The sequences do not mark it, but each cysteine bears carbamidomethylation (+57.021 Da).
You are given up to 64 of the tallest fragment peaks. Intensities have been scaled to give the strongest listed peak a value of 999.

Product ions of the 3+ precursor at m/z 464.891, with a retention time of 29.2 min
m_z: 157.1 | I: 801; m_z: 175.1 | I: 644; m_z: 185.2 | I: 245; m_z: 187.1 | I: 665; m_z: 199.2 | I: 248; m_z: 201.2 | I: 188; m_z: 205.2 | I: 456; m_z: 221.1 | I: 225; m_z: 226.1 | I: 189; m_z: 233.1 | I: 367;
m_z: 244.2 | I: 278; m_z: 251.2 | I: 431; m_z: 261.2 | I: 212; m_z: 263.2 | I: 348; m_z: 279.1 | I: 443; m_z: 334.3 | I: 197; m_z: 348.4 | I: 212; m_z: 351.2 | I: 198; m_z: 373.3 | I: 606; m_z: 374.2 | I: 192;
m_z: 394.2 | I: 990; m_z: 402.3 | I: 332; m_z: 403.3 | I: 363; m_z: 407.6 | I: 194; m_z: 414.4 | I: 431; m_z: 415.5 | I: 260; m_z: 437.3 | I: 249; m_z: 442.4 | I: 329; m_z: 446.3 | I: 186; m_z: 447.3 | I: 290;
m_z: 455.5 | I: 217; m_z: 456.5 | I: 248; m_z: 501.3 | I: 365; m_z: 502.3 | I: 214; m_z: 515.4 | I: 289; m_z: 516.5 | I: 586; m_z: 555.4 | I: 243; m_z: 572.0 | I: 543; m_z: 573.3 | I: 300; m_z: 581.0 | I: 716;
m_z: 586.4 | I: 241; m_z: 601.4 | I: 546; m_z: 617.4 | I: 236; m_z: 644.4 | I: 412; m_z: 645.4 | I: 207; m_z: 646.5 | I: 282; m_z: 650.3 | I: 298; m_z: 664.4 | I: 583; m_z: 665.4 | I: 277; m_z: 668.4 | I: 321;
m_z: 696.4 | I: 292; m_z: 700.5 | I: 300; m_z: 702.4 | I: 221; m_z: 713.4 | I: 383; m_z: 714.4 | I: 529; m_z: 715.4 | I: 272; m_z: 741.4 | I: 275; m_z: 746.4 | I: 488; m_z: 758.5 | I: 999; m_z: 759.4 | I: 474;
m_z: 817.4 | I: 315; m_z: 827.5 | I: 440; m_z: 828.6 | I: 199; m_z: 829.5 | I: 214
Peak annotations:
157.1  y1-H2O
581.0  y9^2
175.1  y1
373.3  y3
516.5  y8^2
664.4  y5
205.2  a2
827.5  y6
414.4  y6^2
233.1  b2
501.3  y4
646.5  y10^2
665.4  y5 isotope
828.6  y6 isotope
334.3  a3
374.2  y3 isotope
Peptide candidates:
* TMEGFYYKPTR (0.99)
Mods: none; Calculated monoisotopic mass: 1391.6544 Da; Matched intensity: 31%; Bond coverage: 8 of 10; Precursor neutral mass: 1391.651 Da

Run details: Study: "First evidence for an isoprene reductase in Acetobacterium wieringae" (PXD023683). An anaerobic enrichment culture dominated by Acetobacterium wieringae (with a minor Comamonas sp.) was grown on H2/bicarbonate with or without isoprene to find proteins involved in isoprene reduction to methylbutene. Label-free comparative metaproteomics of replicate cultures from both conditions was combined with metagenome-assembled genomes. Cleaved with trypsin. Precursors were fragmented using HCD; instrument: Orbitrap Fusion Lumos. Fragment m/z values are accurate only to about 0.5.